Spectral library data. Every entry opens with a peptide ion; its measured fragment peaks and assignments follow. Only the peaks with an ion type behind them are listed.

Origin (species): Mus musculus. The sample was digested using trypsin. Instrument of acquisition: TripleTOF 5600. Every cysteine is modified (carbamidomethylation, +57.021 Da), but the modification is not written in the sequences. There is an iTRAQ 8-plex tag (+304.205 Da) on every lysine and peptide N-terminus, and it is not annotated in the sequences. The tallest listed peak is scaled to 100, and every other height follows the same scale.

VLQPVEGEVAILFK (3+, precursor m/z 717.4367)
102.053 4 immonium E
157.133 3 AI-CO internal
169.132 13 PV-CO internal
185.127 3 AI internal
187.071 6 EG internal
197.126 6 PV internal
229.115 4 VE internal
286.137 5 VEG internal
305.210 8 intact tag
326.172 10 PVE internal
376.281 5 a1
383.191 6 PVEG internal
404.277 42 b1
451.315 35 y1
512.231 14 PVEGE internal
517.360 36 b2
562.354 5 y7(2+)
598.383 49 y2
611.300 5 PVEGEV internal
617.419 8 a3
645.421 100 b3
711.463 25 y3
742.475 4 b4
824.530 3 b5-NH3
824.560 8 y4
841.544 25 b5
895.589 8 y5
970.584 14 b6
994.666 3 y6
1027.601 13 b7
1128.653 5 a8
1138.624 3 b8-H2O
1156.634 32 b8
1255.721 6 b9
1309.761 3 y9
1326.764 15 b10
Certainty: 0.99

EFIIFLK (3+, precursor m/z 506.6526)
404.275 17 y4-NH3(2+)
434.253 62 b1
451.318 100 y1
553.334 30 a2
564.406 19 y2
581.319 46 b2
666.417 14 a3
694.398 35 b3
711.476 21 y3
807.499 14 b4
807.519 12 y4-NH3
824.558 4 y4
Certainty: 0.99

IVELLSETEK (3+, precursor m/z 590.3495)
102.054 6 immonium E
217.083 5 SE internal
229.119 5 VE internal
305.212 15 intact tag
390.301 13 a1
418.291 60 b1
451.315 54 y1
489.367 4 a2
517.356 34 b2
562.349 10 y2-H2O
580.359 22 y2
618.403 6 a3
646.403 100 b3
663.390 3 y3-H2O
681.409 17 y3
759.499 60 b4
792.443 5 y4-H2O
872.588 9 b5
879.478 4 y5-H2O
897.472 16 y5
941.588 9 b6-H2O
1010.577 4 y6
1070.637 4 b7-H2O
1088.649 3 b7
Certainty: 0.99

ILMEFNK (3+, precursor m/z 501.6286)
102.052 3 immonium E
104.054 12 immonium M
261.090 7 ME internal
305.210 26 intact tag
390.297 14 a1
418.293 100 b1
451.313 29 y1
503.382 7 a2
531.376 56 b2
565.363 15 y2
634.425 4 a3
662.414 23 b3
712.423 9 y3
763.468 4 a4
791.459 19 b4
823.457 2 y4-H2O
841.462 3 y4
Certainty: 0.99

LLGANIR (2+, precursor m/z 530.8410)
112.086 3 immonium R-NH3
158.092 7 y1-NH3
175.118 19 y1
243.106 5 GAN internal
271.177 5 y2-NH3
288.200 2 y2
305.209 9 intact tag
356.194 7 LGAN internal
385.219 6 y3-NH3
390.302 7 a1
418.292 38 b1
473.280 2 y4
503.386 3 a2
513.282 3 y5-NH3
588.398 9 b3
626.359 3 y6-NH3
643.390 44 y6
659.444 7 b4
773.485 13 b5
1060.676 100 prec
Certainty: 0.90

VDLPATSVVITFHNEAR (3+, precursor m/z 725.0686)
110.071 15 immonium H
141.102 9 PA-CO internal
169.095 9 PA internal
175.117 10 y1
187.107 4 SV internal
213.160 5 VI internal
244.093 4 NE internal
246.156 18 y2
252.106 9 HN internal
252.134 19 PAT-H2O internal
270.144 8 PAT internal
285.133 9 FH internal
305.212 10 intact tag
376.291 6 a1
386.181 11 TFH internal
404.282 20 b1
452.189 5 HNEA internal
472.214 9 y4-NH3
489.238 14 y4
519.304 91 b2
528.216 4 FHNE internal
604.396 7 a3
626.301 32 y5
632.384 100 b3
714.370 5 y13-NH3(2+)
729.444 11 b4
773.365 27 y6
800.480 19 b5
874.412 45 y7
883.518 7 b6-H2O
901.531 7 b6
970.484 5 y8-NH3
970.547 44 b7-H2O
987.493 20 y8
988.551 12 b7
1069.616 13 b8-H2O
1086.557 24 y9
1087.638 11 b8
1185.636 10 y10
1186.701 8 b9
1272.674 10 y11
1373.711 7 y12
Certainty: 0.99